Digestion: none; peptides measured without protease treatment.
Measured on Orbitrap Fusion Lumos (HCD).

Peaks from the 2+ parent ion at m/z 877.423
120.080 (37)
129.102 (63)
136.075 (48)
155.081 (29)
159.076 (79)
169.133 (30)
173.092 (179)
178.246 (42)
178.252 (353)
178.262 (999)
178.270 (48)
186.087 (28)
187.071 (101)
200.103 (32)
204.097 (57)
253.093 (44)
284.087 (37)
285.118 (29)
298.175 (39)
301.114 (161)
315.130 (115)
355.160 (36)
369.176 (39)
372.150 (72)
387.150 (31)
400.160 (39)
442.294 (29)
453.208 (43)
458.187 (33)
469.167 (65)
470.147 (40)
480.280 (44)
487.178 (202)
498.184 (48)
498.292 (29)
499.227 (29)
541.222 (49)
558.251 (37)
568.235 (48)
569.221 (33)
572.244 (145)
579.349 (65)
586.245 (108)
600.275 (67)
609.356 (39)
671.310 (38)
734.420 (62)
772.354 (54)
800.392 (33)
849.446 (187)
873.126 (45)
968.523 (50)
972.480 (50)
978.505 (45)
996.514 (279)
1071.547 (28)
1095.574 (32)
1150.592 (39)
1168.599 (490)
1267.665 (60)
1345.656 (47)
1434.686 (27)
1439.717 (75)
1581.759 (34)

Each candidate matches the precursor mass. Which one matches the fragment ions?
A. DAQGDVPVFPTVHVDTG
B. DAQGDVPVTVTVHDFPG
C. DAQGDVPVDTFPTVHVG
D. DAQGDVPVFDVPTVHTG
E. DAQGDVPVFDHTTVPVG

Choose B, DAQGDVPVTVTVHDFPG. Counting the matched b and y ions gives 10 for A, 16 for B, 10 for C, 10 for D and 10 for E.

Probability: 99%
Fragment ions: 1168.599: y(11), 487.178: b(5), 173.092: y(2), 301.114: internal QGD, 572.244: y(5), 315.130: b(3), 586.245: b(6), 187.071: b(2), 159.076: a(2), 1439.717: y(14), 372.150: b(4), 469.167: b(5)-H2O, 1267.665: y(12), 772.354: y(7), 972.480: y(9), 568.235: b(6)-H2O, 453.208: internal TVHD, 470.147: b(5)-NH3, 298.175: internal PVT, 1150.592: y(11)-H2O, 400.160: internal HDF, 369.176: internal GDVP, 671.310: y(6), 558.251: a(6), 120.080: imm(F), 1581.759: b(15), 569.221: b(6)-NH3, 155.081: y(2)-H2O, 498.292: internal PVTVT, 499.227: internal VHDF, 1071.547: y(10), 1434.686: b(14)